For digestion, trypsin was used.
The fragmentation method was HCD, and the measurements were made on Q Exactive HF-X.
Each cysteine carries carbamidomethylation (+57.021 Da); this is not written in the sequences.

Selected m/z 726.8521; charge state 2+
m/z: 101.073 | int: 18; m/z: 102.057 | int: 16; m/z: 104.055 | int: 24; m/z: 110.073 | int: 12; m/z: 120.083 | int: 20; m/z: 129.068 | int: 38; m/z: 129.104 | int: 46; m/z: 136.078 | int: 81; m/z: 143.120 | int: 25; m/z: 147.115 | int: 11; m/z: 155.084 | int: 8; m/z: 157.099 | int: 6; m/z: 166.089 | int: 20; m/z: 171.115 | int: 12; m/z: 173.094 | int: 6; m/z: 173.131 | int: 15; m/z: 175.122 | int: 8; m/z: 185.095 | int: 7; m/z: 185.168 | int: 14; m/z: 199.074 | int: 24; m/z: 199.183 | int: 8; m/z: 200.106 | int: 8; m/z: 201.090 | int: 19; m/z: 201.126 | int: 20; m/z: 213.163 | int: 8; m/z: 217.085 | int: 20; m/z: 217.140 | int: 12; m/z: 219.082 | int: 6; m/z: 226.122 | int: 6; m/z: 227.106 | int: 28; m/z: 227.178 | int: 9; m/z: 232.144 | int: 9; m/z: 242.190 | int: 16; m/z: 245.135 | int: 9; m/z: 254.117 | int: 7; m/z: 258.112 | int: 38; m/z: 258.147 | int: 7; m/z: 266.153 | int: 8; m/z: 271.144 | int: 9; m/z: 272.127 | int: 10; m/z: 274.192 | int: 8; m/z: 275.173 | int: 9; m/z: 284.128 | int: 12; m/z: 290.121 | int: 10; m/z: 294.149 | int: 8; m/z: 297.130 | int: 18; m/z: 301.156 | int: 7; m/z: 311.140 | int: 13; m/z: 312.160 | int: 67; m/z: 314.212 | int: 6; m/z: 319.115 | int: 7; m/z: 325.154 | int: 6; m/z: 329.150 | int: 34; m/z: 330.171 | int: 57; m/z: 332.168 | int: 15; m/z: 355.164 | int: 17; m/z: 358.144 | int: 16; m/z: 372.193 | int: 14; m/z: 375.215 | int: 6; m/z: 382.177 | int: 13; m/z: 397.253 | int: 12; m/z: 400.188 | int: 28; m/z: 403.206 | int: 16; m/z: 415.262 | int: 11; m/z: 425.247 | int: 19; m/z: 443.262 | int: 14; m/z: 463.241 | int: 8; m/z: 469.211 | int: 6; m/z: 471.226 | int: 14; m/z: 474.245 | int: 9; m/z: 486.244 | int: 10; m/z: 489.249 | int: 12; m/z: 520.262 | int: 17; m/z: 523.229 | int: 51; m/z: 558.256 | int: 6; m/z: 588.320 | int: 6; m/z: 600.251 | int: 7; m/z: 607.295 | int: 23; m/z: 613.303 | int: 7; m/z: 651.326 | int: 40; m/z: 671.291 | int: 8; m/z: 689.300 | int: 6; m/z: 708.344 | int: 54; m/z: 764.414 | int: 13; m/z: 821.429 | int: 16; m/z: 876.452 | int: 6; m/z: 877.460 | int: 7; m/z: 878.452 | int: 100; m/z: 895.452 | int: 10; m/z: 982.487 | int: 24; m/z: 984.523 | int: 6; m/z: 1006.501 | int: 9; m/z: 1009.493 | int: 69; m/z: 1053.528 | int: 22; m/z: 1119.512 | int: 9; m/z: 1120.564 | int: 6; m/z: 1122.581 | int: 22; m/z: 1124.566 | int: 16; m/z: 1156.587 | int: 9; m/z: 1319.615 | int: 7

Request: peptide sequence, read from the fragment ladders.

Precursor at m/z 726.8521 and 2+, hence neutral mass 1451.690 Da.

Stepping through the y ions from the C-terminus, beginning from water plus a proton (19.018):
y1 166.089: +147.071 = F
y2 297.130: +131.041 = M
y4 523.229: +226.099 = a gap that may be E + P (this step gives no order)
y5 651.326: +128.097 = K
y6 764.414: +113.088 = L/I
y7 895.452: +131.038 = M
y8 982.487: +87.035 = S
y9 1053.528: +71.041 = A
y10 1124.566: +71.038 = A
Taking the last y ion from MH+ leaves 328.13 = a gap (residues unknown)

b ladder, read from the N-terminal end, beginning with a proton (1.007):
b 129.068: +128.061 = a gap that may be Q, or A + G (this step gives no order)
b 258.112: +129.044 = E
b 329.150: +71.038 = A
b 400.188: +71.038 = A
b 471.226: +71.038 = A
b 558.256: +87.030 = S
b 689.300: +131.044 = M
b 1156.587: +467.287 = a gap (residues unknown)
From the final b ion to the full peptide (MH+, water subtracted): 278.10 = a gap that may be D + Y, or F + M (this step gives no order)

Putting the steps together: [gap 128.061]EAAASMLK[gap 226.099]MF. This is not a full sequence. Leu and Ile weigh the same, so both are written L.

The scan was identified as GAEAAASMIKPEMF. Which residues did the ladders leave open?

128.061 Da is GA, whose residues add up to 128.059.
226.099 Da is PE, whose residues add up to 226.095.
Its calculated mass is 1451.679 Da, and the precursor gives 1451.690.

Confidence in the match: 90%
Ions assigned: 101.073 is a2, 102.057 is imm E, 104.055 is imm M, 120.083 is imm F, 129.068 is b2, 166.089 is y1, 254.117 is int. AEA-H2O, 258.112 is b3, 272.127 is int. AEA, 290.121 is int. ASM, 297.130 is y2, 301.156 is a4, 311.140 is b4-H2O, 329.150 is b4, 332.168 is int. SMI, 372.193 is a5, 382.177 is b5-H2O, 400.188 is b5, 403.206 is int. ASMI, 471.226 is b6, 486.244 is int. KPEM, 523.229 is y4, 558.256 is b7, 651.326 is y5, 671.291 is b8-H2O, 689.300 is b8, 764.414 is y6, 895.452 is y7, 982.487 is y8, 1053.528 is y9, 1124.566 is y10, 1156.587 is b12